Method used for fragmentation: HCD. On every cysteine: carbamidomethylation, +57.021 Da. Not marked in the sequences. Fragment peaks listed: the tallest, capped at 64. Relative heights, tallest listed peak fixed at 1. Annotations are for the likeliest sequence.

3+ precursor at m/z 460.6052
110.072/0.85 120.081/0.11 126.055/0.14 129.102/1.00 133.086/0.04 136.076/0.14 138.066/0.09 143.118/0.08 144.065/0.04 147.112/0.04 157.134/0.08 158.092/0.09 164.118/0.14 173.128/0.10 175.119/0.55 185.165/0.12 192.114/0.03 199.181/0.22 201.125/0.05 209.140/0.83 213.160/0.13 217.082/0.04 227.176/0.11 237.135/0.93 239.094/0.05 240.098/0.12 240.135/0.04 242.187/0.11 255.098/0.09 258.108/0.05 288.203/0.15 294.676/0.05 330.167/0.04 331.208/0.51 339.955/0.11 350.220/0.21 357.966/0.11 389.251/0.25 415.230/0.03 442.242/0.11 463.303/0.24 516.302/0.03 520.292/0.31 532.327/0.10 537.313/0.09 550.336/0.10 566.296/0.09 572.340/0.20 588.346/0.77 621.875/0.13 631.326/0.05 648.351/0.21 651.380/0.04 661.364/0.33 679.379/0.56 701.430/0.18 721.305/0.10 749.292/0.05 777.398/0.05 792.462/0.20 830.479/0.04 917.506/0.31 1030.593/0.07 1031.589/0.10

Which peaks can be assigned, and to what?
110.072 H immonium; 173.128 int(LS-CO); 185.165 int(VI-CO); 199.181 int(IL-CO); 201.125 int(LS); 209.140 a(2); 213.160 int(VI); 217.082 int(SE); 227.176 int(IL); 237.135 b(2); 242.187 int(IK); 294.676 y(6) 2+; 330.167 int(LSE); 350.220 b(3); 442.242 y(5)-H2O; 463.303 b(4); 516.302 b(9)-H2O 2+; 532.327 b(5)-H2O; 550.336 b(5); 572.340 y(11) 2+; 588.346 y(6); 621.875 y(12) 2+; 661.364 b(6)-H2O; 679.379 b(6); 701.430 y(7); 792.462 b(7); 830.479 y(8); 917.506 y(9); 1030.593 y(10); 1031.589 b(9)-H2O

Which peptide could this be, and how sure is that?
HVILSEIKEAVAA
Conf.: 90%